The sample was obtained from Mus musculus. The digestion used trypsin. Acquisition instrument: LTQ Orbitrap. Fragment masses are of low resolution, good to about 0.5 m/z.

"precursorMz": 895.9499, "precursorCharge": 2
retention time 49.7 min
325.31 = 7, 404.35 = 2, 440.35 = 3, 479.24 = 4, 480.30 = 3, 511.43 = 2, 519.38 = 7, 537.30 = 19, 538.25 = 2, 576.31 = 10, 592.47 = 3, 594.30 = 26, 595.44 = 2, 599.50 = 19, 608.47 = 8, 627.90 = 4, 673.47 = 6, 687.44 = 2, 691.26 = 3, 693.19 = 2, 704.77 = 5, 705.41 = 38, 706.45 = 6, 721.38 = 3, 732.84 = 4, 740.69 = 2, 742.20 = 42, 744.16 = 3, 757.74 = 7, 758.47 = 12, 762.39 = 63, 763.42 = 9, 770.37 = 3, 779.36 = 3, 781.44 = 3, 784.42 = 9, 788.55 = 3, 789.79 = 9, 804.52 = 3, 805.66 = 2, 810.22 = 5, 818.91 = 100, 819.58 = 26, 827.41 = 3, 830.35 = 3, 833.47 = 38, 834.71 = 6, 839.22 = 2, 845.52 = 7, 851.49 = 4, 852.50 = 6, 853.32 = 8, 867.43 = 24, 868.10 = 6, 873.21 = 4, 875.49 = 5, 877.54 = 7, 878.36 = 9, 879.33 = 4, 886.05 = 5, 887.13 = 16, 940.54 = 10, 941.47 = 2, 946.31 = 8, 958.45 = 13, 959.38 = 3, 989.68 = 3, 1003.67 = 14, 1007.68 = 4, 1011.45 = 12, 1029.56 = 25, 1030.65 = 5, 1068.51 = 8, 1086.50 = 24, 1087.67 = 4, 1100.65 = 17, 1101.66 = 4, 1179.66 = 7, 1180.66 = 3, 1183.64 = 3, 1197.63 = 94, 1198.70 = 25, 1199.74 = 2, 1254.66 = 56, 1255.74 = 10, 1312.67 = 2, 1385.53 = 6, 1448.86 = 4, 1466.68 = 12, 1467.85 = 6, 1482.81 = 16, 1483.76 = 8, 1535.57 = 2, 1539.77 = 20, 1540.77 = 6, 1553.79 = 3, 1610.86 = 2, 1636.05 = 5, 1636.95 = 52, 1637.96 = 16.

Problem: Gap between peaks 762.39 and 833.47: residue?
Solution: Gap of 71.08 observed, consistent with residue mass 71.04 for alanine (A).

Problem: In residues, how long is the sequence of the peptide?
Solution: 20 residues.

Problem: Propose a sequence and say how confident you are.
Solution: GPPGPMGPPGLAGPPGESGR(+6) (prob. 0.99)

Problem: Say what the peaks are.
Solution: 325.31 y3 | 511.43 y5 | 608.47 y6 | 705.41 y7 | 762.39 y8 | 833.47 y9 | 1003.67 y11 | 1100.65 y12 | 1197.63 y13 | 599.50 y13^2+ | 1254.66 y14 | 627.90 y14^2+ | 1482.81 y16 | 742.20 y16^2+ | 1539.77 y17 | 1636.95 y18 | 818.91 y18^2+ | 867.43 y19^2+ | 537.30 b6 | 594.30 b7 | 691.26 b8 | 788.55 b9 | 845.52 b10 | 958.45 b11 | 1029.56 b12 | 1086.50 b13 | 1183.64 b14 | 1466.68 b17 | 1553.79 b18 | 1610.86 b19 | 687.44 y7-H2O | 1179.66 y13-H2O | 519.38 b6-H2O | 576.31 b7-H2O | 673.47 b8-H2O | 770.37 b9-H2O | 827.41 b10-H2O | 940.54 b11-H2O | 1011.45 b12-H2O | 1068.51 b13-H2O | 887.13 prec-H2O^2+ | 538.25 b6 isotope | 595.44 b7 isotope | 706.45 y7 isotope | 763.42 y8 isotope | 941.47 b11-H2O isotope | 959.38 b11 isotope | 1030.65 b12 isotope | 1087.67 b13 isotope | 1101.66 y12 isotope | 1198.70 y13 isotope | 1255.74 y14 isotope | 1467.85 b17 isotope | 1483.76 y16 isotope | 1540.77 y17 isotope | 1637.96 y18 isotope

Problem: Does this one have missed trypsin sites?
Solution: No missed sites.

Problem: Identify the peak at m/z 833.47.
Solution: m/z 833.47 is identified as y9, representing the last 9 residues (AGPPGESGR), charge 1+.